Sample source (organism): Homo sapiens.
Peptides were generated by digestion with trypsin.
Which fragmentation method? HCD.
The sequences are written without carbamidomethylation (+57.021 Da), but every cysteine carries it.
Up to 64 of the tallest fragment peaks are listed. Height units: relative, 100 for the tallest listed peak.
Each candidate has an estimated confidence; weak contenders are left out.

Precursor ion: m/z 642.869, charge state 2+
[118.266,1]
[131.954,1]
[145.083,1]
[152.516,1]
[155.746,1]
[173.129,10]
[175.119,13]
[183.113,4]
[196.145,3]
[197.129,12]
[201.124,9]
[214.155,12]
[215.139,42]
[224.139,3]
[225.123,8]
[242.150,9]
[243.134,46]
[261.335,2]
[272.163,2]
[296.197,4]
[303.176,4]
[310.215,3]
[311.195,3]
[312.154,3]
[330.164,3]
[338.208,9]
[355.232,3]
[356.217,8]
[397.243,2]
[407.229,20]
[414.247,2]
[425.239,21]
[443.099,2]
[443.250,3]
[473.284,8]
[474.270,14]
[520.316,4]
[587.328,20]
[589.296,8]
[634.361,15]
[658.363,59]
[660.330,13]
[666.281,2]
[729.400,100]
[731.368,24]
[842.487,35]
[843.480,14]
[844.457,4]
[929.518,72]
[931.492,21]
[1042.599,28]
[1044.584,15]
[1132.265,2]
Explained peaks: 175.119 is y1 +R; 303.176 is y2 +Q; 473.284 is y4 +GI; 587.328 is y5 +N; 658.363 is y6 +A; 729.400 is y7 +A; 842.487 is y8 +L; 929.518 is y9 +S; 1042.599 is y10 +L; 243.134 is b2 +Q(deam)L; 356.217 is b3 +L; 443.250 is b4 +S; 225.123 is b2-H2O; 338.208 is b3-H2O; 425.239 is b4-H2O; 215.139 is a2; 634.361 is parent-NH3 2+; 173.129 is internal LS-CO; 183.113 is internal LS-H2O; 201.124 is internal LS; 214.155 is internal IQ-CO; 242.150 is internal IQ; 272.163 is internal SLA
Peptide: Q(deam)LLSLAANGIQR - high, 99%
Elemental formula: C55H97N17O18
Calculated monoisotopic mass: 1283.7197 Da
Intensity explained: 74%
Source protein: Nucleoporin p58/p45 (NUP58, Q9BVL2)
Neutral mass: 1283.723 Da
Order taken from the database: Q1-L2, G9-I10